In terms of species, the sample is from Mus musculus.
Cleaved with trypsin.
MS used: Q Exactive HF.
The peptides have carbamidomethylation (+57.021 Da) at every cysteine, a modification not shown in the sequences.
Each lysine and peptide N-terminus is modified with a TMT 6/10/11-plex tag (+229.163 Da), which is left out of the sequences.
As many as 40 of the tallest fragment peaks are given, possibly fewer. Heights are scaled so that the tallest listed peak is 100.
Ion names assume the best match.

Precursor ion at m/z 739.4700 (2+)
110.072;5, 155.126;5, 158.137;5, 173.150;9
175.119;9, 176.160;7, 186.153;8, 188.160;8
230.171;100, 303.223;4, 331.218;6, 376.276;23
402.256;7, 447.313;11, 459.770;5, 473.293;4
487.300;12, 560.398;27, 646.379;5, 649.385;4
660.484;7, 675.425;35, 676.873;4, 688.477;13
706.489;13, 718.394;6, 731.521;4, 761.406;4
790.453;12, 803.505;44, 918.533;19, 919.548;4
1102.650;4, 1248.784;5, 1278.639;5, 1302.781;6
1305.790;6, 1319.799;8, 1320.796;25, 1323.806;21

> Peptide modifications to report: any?
No reportable modification.

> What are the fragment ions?
376.276  y1
447.313  y2
560.398  y3
675.425  y4
790.453  y5
331.218  b1
688.477  b2
803.505  b3
918.533  b4
459.770  b4^2+
1102.650  b6
303.223  a1
660.484  a2
473.293  internal KD
230.171  tag ion

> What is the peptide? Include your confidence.
TKDDLAK - almost certain, 99%

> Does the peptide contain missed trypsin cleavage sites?
1, located after K2.